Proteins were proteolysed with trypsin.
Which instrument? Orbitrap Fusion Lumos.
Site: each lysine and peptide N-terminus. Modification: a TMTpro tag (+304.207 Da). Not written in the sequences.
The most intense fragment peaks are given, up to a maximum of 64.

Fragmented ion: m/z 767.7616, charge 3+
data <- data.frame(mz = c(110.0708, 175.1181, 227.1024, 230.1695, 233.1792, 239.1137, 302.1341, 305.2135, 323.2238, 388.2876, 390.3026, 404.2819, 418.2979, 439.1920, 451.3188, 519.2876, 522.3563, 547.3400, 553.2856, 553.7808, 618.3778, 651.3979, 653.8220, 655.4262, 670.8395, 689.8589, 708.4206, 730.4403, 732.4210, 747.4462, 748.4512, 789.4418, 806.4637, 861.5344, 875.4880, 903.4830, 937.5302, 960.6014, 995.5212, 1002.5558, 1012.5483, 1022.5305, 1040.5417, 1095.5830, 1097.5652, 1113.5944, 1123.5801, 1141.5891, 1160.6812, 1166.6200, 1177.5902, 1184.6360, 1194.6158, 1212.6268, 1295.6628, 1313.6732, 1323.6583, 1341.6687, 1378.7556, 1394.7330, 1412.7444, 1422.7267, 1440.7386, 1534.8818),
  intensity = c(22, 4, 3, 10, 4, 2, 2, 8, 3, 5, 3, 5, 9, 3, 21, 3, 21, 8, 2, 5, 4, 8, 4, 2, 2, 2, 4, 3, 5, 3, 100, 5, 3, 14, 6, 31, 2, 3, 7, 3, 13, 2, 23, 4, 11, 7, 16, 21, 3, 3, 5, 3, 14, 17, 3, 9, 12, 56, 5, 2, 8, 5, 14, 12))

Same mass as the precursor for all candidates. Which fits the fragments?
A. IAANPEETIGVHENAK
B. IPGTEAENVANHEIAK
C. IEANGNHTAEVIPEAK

IEANGNHTAEVIPEAK, option C. Counting the matched b and y ions gives 3 for A, 4 for B and 18 for C.

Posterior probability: 99%
Assigned peaks: 451.3188: y1 | 522.3563: y2 | 651.3979: y3 | 748.4512: y4 | 861.5344: y5 | 960.6014: y6 | 1160.6812: y8 | 418.2979: b1 | 547.3400: b2 | 618.3778: b3 | 732.4210: b4 | 789.4418: b5 | 903.4830: b6 | 1040.5417: b7 | 1141.5891: b8 | 1212.6268: b9 | 1341.6687: b10 | 1440.7386: b11 | 730.4403: y4-18 | 1022.5305: b7-18 | 1123.5801: b8-18 | 1194.6158: b9-18 | 1323.6583: b10-18 | 1422.7267: b11-18 | 390.3026: a1 | 875.4880: a6 | 1012.5483: a7 | 1113.5944: a8 | 1184.6360: a9 | 1313.6732: a10 | 1412.7444: a11 | 227.1024: internal PE | 239.1137: internal HT | 302.1341: internal TAE | 439.1920: internal HTAE | 110.0708: imm. H | 305.2135: tag ion